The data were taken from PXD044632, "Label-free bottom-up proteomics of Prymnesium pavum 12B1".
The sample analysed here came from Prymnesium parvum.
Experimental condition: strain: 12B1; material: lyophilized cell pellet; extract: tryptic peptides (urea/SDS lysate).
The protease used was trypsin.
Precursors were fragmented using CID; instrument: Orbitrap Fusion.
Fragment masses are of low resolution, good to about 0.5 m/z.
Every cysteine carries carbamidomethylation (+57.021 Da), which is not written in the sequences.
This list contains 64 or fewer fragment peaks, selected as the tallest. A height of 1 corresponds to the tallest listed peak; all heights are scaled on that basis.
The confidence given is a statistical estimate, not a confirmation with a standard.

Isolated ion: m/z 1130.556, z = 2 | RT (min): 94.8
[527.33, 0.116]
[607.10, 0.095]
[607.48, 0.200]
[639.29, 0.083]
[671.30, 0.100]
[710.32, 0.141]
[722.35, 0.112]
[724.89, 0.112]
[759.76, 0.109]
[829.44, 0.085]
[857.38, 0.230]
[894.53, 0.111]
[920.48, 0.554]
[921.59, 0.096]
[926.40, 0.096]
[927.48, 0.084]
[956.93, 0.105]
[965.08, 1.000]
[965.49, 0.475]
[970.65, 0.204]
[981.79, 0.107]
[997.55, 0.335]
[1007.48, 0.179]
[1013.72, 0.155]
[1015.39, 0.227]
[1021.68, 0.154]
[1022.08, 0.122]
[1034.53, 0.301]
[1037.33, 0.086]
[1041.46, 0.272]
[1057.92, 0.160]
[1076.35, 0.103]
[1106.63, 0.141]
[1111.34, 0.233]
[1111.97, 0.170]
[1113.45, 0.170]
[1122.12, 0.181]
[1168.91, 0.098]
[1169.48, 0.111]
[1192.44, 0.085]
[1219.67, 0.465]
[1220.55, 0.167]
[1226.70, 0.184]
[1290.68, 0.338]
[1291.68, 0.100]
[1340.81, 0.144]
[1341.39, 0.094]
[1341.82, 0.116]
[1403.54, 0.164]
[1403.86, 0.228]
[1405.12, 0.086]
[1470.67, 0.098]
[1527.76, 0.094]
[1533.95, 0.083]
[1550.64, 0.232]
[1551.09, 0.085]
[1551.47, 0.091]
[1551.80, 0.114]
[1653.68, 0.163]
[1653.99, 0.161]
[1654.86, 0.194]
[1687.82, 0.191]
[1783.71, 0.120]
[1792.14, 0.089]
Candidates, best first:
  AFLPGSHFLAGQNPTDEFVGR (99%)
Formula: C103H150N28O30 | Calculated monoisotopic mass: 2259.1073 Da | Intensity explained: 49% | Bonds covered: 11 of 20 | Stretches of unproven order: A1-F2, P4-S6, G11-Q12, P14-T15, E17-R21
Peak labels: 607.48 (y5), 722.35 (y6), 920.48 (y8), 1034.53 (y9), 1219.67 (y11), 1290.68 (y12), 1403.86 (y13), 1550.64 (y14), 1687.82 (y15), 965.08 (y18++), 1021.68 (y19++), 710.32 (b7), 857.38 (b8), 970.65 (b9), 1041.46 (b10), 1226.70 (b12), 1340.81 (b13), 1653.68 (b16), 829.44 (a8), 921.59 (y8 M+1), 1220.55 (y11 M+1), 1291.68 (y12 M+1)